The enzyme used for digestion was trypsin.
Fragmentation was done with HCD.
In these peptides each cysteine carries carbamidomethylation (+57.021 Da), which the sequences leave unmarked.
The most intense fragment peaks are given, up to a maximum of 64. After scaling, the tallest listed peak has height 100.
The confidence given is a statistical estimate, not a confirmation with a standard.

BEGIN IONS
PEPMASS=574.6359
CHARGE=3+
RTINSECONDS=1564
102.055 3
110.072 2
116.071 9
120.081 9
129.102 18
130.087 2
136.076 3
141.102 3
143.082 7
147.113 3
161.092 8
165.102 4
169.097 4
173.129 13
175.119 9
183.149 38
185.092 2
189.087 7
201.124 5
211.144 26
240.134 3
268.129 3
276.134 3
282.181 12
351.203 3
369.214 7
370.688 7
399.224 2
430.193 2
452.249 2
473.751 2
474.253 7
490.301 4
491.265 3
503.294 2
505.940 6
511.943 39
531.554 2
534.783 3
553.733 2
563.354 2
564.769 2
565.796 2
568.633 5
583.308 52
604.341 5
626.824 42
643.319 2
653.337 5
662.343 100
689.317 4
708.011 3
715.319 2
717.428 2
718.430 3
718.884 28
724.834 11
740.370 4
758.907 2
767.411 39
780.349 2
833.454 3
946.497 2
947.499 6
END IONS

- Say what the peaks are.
  662.343 is y13++ | 583.308 is y11++ | 626.824 is y12++ | 767.411 is y15++ | 511.943 is y15+++ | 183.149 is int PL-CO | 718.884 is y14++ | 211.144 is int PL | 282.181 is int PLA | 175.119 is y1+ | 161.092 is a2+ | 189.087 is b2+ | 369.214 is int PLAS | 568.633 is prec-H2O+++ | 268.129 is b3-H2O+ | 491.265 is y9++ | 534.783 is y10++ | 185.092 is int SP | 399.224 is b4+ | 452.249 is b5-H2O+

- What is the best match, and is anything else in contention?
  STPLASPSPSPGRSPQR, probability 99%
Likely also present: SLNDITAKER [z=2] - 201.124 is b2+ | 430.193 is b4+ | 503.294 is y4+ | 604.341 is y5+ | 717.428 is y6+ | 946.497 is y8+